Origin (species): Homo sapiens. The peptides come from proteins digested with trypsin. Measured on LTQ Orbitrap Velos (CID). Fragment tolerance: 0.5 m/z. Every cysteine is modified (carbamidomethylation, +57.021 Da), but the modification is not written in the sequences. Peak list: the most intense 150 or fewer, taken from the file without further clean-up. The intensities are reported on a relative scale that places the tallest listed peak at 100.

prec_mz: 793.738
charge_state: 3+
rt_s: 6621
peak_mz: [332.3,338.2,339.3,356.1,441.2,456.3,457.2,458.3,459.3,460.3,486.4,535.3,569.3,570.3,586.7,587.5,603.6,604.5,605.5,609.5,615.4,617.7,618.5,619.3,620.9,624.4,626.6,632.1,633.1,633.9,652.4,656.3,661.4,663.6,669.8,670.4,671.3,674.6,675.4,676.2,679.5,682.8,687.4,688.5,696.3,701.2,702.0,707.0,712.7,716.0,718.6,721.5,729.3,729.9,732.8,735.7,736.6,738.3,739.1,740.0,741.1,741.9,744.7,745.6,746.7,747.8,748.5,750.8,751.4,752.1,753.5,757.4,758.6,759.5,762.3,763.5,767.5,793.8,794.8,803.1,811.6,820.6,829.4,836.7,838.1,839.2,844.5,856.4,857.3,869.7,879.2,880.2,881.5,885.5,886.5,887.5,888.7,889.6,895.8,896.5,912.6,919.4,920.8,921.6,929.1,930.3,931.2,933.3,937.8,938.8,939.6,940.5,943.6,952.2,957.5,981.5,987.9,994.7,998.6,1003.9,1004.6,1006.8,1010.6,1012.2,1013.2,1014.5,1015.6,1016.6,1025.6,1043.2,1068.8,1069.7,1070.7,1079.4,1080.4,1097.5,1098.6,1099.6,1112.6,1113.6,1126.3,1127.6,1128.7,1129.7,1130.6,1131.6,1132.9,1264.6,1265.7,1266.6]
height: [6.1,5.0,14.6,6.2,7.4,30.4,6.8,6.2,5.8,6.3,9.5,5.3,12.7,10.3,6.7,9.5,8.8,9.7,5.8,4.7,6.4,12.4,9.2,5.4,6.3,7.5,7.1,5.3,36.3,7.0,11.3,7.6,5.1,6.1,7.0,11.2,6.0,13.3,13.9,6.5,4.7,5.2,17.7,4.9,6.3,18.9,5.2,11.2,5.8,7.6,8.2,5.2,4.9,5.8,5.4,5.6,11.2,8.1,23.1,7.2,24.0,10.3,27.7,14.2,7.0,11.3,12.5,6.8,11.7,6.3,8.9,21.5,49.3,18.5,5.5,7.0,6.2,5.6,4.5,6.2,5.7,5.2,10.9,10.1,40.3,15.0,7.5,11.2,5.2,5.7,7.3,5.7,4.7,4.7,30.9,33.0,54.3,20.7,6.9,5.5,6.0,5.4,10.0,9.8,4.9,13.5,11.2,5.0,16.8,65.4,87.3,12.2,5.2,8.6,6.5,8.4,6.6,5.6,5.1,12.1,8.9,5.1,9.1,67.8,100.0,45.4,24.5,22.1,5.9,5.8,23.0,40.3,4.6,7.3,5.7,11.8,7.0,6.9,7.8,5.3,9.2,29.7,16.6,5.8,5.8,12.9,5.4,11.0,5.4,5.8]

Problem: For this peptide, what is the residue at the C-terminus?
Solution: Arginine, written R.

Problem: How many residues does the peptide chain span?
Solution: It contains 19 residues.

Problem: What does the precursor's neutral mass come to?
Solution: Subtract 1.00728 from the m/z and multiply the result by 3: 2378.192 Da.

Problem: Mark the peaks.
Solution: y2 at 332.3, y3 at 460.3, y5 at 687.4, y6 at 758.6, y7 at 886.5, y8 at 1014.5, y9 at 1127.6, y10 at 1264.6, y10^2 at 633.1, y13^2 at 838.1, y14^2 at 888.7, y15^2 at 938.8, y18^2 at 1126.3, b3 at 356.1, b11^3 at 456.3, y5-17 at 670.4, y5-17 iso1 at 671.3, y5 iso1 at 688.5, y6 iso1 at 759.5, y8 iso1 at 1015.6, y9 iso1 at 1128.7, y10 iso1 at 1265.7

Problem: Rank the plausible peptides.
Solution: QNLFTTWSHHLQQANIQFR(+10.01) - confident, 99%

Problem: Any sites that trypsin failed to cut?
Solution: Count: 0.

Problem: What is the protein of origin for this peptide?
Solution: Cytoplasmic dynein 1 heavy chain 1 (DYNC1H1, Q14204), residues 3526 to 3544.

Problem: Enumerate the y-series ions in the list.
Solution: y2, y3, y5, y6, y7, y8, y9, y10, y13, y14, y15 and y18.

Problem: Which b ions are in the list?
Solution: b3 and b11.